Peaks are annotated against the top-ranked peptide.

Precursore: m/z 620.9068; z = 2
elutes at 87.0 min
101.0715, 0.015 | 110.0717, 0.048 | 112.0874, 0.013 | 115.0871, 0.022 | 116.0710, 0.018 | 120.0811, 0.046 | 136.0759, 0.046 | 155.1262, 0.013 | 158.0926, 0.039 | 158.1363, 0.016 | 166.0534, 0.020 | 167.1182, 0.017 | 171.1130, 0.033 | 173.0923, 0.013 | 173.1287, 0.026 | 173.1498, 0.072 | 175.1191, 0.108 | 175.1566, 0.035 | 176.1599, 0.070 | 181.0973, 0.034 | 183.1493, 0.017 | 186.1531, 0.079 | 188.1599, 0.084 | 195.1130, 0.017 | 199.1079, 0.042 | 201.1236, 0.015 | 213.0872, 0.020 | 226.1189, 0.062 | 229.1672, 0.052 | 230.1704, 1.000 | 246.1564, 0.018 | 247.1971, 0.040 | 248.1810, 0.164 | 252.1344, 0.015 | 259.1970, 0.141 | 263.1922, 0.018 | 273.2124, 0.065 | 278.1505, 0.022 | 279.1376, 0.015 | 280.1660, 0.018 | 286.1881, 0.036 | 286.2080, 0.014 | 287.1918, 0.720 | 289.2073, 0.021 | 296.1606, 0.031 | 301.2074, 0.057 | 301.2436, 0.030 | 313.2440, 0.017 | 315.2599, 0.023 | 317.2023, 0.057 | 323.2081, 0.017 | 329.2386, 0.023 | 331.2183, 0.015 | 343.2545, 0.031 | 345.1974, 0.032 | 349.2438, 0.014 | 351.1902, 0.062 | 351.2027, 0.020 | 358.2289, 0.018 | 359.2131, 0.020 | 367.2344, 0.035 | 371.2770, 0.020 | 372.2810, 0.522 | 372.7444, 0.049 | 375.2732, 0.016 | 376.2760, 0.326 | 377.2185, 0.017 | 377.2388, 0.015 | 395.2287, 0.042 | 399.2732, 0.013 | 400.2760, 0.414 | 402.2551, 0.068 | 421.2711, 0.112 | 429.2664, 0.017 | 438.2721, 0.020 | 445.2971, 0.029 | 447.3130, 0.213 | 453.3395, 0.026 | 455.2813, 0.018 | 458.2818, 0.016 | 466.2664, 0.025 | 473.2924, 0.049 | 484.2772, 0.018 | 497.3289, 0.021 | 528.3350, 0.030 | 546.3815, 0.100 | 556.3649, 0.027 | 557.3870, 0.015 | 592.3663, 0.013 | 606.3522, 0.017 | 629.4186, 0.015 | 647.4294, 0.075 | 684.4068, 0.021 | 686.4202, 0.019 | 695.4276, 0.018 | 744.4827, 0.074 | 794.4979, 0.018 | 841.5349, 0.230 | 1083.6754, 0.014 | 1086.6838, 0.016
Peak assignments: 376.2760 [y(1)], 447.3130 [y(2)], 546.3815 [y(3)], 647.4294 [y(4)], 744.4827 [y(5)], 372.7444 [y(5) 2+], 841.5349 [y(6)], 421.2711 [y(6) 2+], 287.1918 [b(1)], 400.2760 [b(2)], 497.3289 [b(3)], 695.4276 [b(5)], 794.4979 [b(6)], 629.4186 [y(4)-H2O], 259.1970 [a(1)], 372.2810 [a(2)], 167.1182 [internal PP-CO], 171.1130 [internal VA], 173.1287 [internal TV-CO], 181.0973 [internal PT-H2O], 195.1130 [internal PP], 199.1079 [internal PT], 201.1236 [internal TV], 278.1505 [internal PPT-H2O], 296.1606 [internal PPT], 395.2287 [internal PPTV], 466.2664 [internal PPTVA], 230.1704 [cleaved tag]
First choice: [TMT6plex]-GLPPTVAK[TMT6plex]
Certainty: very high
Also possible: -
Mods: a TMT 6/10/11-plex tag on the N-terminus and a TMT 6/10/11-plex tag on K8 | Formula: C52[13C]8H103N11[15N]2O14 | Share of listed intensity explained: 65% | Bond coverage: 7 of 7 | Species: Emiliania huxleyi | Measured neutral mass: 1239.799 Da | Stretches of unproven order: none

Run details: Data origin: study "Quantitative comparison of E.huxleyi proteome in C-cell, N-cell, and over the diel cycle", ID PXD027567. The analysed material came from Emiliania huxleyi. Cells sonicated in SDS buffer, FASP/on-filter tryptic digest, TMT labelling, C18 desalting; nanoLC (EASY-nLC 1000, C18, 4 h gradient) on Q Exactive HF. Proteolysis: trypsin. The spectra come from Q Exactive HF, and fragmentation was by HCD.